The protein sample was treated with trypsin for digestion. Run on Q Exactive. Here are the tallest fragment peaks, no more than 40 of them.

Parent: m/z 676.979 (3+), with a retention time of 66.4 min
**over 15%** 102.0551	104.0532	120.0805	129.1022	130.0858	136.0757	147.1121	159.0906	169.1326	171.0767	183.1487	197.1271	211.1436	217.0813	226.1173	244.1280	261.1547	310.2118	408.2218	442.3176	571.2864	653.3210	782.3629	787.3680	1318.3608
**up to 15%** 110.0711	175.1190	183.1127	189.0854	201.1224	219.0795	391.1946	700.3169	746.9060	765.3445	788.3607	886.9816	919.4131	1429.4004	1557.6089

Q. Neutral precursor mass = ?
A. 2027.915 Da, the result of (m/z minus 1.00728) times 3.

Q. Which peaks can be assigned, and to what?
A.
- 147.1121: y1 +K
- 261.1547: y2 +N
- 408.2218: y3 +F
- 571.2864: y4 +Y
- 700.3169: y5 +E
- 787.3680: y6 +S
- 211.1436: b2 +LP
- 310.2118: b3 +V
- 653.3210: b7
- 782.3629: b8 +E
- 129.1022: y1-H2O
- 130.0858: y1-NH3
- 244.1280: y2-NH3
- 391.1946: y3-NH3
- 765.3445: b8-NH3
- 183.1487: a2
- 169.1326: int(PV-CO)
- 189.0854: int(TD-CO)
- 197.1271: int(PV)
- 217.0813: int(TD)
- 219.0795: int(MS)
- 102.0551: E immonium
- 104.0532: M immonium
- 120.0805: F immonium
- 136.0757: Y immonium

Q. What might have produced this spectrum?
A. LPVGGNDEITDMSEYFNK
Confidence: firm, 99%